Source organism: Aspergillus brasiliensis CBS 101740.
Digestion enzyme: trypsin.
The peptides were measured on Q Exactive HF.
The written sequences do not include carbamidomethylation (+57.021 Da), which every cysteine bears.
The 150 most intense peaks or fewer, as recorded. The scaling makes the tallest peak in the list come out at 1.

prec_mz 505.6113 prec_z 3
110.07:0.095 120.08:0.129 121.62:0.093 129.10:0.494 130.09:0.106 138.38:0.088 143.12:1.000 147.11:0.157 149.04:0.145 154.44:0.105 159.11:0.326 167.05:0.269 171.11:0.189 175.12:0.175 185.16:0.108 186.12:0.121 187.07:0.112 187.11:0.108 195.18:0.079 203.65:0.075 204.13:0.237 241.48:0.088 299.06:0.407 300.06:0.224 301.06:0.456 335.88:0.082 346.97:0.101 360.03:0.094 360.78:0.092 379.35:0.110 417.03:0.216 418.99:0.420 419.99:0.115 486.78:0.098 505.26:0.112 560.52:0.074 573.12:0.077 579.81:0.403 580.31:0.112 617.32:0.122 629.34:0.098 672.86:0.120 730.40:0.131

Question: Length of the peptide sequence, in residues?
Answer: The peptide has 16 residues.

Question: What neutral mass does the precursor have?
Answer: A neutral mass of 1513.812 Da follows from (m/z − 1.00728) × 3.

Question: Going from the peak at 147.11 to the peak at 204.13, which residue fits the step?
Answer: With a residue mass of 57.02, glycine (G) matches the gap of 57.02.

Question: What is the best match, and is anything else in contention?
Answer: GLSVGEGGKIVNAEGK
Est. probability: 0.99

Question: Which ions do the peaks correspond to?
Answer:
* 147.11 = y1 +K
* 204.13 = y2 +G
* 617.32 = y6
* 730.40 = y7 +I
* 486.78 = y10++ +GGK
* 629.34 = y13++ +VGE
* 672.86 = y14++ +S
* 171.11 = b2 +GL
* 129.10 = y1-H2O
* 130.09 = y1-NH3
* 186.12 = y2-H2O
* 187.11 = y2-NH3
* 143.12 = a2